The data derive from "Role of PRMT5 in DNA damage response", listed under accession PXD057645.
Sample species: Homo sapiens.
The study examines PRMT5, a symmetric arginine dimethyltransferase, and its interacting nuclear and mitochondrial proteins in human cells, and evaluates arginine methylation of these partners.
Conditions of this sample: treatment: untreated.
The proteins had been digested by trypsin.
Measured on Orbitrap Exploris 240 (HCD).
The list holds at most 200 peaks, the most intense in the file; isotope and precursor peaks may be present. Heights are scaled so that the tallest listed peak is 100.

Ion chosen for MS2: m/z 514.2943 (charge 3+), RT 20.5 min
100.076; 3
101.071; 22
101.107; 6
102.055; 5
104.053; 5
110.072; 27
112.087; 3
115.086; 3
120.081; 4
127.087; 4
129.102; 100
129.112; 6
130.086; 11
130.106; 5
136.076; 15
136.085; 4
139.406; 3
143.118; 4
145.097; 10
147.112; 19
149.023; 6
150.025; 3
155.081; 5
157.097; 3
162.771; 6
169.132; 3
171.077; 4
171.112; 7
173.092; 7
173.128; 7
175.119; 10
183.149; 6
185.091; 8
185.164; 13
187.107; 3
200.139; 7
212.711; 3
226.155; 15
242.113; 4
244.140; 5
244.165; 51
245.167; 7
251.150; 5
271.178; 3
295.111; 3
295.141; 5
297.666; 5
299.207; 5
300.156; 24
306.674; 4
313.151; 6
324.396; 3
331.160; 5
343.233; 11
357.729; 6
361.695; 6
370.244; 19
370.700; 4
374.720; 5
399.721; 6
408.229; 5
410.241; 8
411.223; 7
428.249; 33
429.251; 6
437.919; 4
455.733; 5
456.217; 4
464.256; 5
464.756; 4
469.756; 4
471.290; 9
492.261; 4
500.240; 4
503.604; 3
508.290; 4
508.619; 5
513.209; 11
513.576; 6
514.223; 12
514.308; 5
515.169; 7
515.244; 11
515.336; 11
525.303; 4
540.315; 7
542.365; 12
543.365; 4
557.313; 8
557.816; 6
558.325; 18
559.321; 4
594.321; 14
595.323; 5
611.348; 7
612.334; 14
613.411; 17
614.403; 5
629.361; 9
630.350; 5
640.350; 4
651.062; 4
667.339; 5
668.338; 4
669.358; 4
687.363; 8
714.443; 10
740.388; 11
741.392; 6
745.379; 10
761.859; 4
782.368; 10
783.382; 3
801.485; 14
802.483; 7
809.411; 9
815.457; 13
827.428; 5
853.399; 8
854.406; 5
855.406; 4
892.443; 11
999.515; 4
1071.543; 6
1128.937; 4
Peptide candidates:
* KGLEPSQSTAAKVPK, near certain
Mods: none; Precursor mass error: -0.6 ppm; Share of listed intensity explained: 53%; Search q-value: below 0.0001; Organism: Homo sapiens; Precursor neutral mass: 1539.861 Da; Residues whose order the peaks leave open: K1-L3, A11-K12
Annotated peaks: Q immonium at 101.071; a1 at 101.107; E immonium at 102.055; y1-18 at 129.102; y1-17 at 130.086; y1-18 isotope at 130.106; y1 at 147.112; y2-18 at 226.155; y2 at 244.165; y2 isotope at 245.167; internal AAK at 271.178; internal PSQ-18 at 295.141; b6-18^2+ at 297.666; b3 at 299.207; internal GLE at 300.156; b6^2+ at 306.674; internal PSQ at 313.151; internal STAA at 331.160; y3 at 343.233; y7^2+ at 357.729; b7-18^2+ at 361.695; internal AAKV at 370.244; b7^2+ at 370.700; b4-18 at 410.241; b4-17 at 411.223; b4 at 428.249; b4 isotope at 429.251; b9-18^2+ at 455.733; precursor-18^3+ at 508.290; precursor-17^3+ at 508.619; b5 at 525.303; y5 at 542.365; y5 isotope at 543.365; y11^2+ at 557.313; y11^2+ isotope at 557.816; b6-18 at 594.321; b6-18 isotope at 595.323; b6 at 612.334; y6 at 613.411; b13-18^2+ at 640.350; y7 at 714.443; b7 at 740.388; b7 isotope at 741.392; y8 at 801.485; y8 isotope at 802.483; b8-18 at 809.411; b8 at 827.428; b10 at 999.515